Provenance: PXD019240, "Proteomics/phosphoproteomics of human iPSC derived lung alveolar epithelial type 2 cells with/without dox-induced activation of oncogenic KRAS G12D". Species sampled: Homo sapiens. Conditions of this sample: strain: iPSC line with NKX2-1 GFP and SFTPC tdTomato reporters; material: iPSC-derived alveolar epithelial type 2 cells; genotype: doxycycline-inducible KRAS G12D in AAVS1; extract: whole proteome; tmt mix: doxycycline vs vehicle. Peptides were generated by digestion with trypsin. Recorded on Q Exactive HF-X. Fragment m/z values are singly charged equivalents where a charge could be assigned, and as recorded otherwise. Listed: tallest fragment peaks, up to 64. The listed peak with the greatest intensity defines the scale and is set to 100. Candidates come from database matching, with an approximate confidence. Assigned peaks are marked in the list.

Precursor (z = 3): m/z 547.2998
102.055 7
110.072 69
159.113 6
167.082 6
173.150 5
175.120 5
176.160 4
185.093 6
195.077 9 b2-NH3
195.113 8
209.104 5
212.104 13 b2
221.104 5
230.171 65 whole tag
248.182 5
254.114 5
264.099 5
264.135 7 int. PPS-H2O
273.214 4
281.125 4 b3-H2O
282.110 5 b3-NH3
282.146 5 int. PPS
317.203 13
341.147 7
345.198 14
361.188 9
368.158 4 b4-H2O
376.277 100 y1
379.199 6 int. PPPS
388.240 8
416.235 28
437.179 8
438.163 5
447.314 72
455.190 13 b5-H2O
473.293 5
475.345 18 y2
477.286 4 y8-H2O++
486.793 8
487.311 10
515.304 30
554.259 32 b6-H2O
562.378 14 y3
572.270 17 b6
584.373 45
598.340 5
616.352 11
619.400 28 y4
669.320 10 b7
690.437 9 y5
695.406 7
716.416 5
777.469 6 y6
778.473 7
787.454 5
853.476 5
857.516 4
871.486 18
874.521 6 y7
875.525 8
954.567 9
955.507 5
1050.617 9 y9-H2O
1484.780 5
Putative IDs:
1) NPSSSVPPPSAGSVK(tmt) 99%
PTMs: a TMT 6/10/11-plex tag on K15; Precursor mass error: -0.3 ppm; Explained intensity: 44%; Bonds covered: 10 of 14; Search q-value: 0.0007; Protein match: LIM domain only protein 7 (LMO7, Q8WWI1); Organism: Homo sapiens; Residues the ladder does not order: N1-P2, S3-V6